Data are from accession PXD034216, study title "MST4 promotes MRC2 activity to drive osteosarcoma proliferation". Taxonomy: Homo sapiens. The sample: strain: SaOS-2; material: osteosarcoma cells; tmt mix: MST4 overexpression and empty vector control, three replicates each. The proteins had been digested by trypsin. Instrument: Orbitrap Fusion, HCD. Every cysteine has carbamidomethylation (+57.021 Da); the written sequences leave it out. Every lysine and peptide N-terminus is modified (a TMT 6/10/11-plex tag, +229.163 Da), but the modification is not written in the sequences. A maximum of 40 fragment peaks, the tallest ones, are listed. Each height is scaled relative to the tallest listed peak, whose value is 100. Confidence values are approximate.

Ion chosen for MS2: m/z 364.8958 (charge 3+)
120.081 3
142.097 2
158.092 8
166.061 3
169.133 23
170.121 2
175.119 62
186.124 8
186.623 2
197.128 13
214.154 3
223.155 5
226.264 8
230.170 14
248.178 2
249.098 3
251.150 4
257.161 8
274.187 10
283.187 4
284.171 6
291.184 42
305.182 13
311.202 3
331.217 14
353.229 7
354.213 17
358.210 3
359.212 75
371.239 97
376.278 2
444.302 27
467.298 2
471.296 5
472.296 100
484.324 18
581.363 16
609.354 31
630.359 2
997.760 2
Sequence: EIHIPVR (prob. 99%)
Formula: C47[13C]4H86N13[15N]O12
Matched intensity: 85%
Cleavages seen: 6 of 6
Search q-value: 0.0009
Protein: Glycerol kinase 5 (GK5, Q6ZS86)
Observed mass: 1091.666 Da
Annotated peaks:
* 175.119 = y1
* 274.187 = y2
* 371.239 = y3
* 186.124 = y3++
* 484.324 = y4
* 359.212 = b1
* 472.296 = b2
* 609.354 = b3
* 305.182 = b3++
* 158.092 = y1-NH3
* 257.161 = y2-NH3
* 353.229 = y3-H2O
* 354.213 = y3-NH3
* 467.298 = y4-NH3
* 331.217 = a1
* 444.302 = a2
* 581.363 = a3
* 169.133 = internal-PV-CO
* 197.128 = internal-PV
* 223.155 = internal-IH-CO
* 251.150 = internal-IH
* 230.170 = cleaved tag